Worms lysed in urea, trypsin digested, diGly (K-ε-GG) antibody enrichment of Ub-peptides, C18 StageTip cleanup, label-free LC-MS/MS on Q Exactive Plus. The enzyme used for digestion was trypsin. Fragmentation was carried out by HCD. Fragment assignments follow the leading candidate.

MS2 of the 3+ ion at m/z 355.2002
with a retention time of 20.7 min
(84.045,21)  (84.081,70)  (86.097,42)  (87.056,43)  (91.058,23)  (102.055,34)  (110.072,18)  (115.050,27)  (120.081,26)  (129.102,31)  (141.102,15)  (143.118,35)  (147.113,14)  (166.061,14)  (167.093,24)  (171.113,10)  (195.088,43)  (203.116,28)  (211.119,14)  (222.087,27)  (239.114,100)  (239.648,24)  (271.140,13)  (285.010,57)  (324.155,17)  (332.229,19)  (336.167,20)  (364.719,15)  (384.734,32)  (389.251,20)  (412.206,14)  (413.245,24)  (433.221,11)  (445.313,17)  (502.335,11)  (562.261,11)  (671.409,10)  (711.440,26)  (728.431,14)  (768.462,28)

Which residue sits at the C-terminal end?
It is lysine (K).

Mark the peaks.
imm E-H2O 84.045, imm K-NH3 84.081, imm L/I 86.097, imm E 102.055, imm H 110.072, y1-H2O+ 129.102, y1+ 147.113, a2+ 211.119, b2+ 239.114, int. PPE 324.155, b3+ 336.167, y5++ 364.719, y2+ 389.251, y6++ 413.245, b4+ 433.221, y3+ 502.335, b5+ 562.261, y5+ 728.431

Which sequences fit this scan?
1) THPPELK[GG]K [99%]

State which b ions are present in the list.
b2, b3, b4 and b5.

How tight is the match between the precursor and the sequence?
Calculation gives m/z 355.2013, hence an error of -3.2 ppm.

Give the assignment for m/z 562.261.
Identity of m/z 562.261: b5+ - the first 5 residues (THPPE), charge 1+.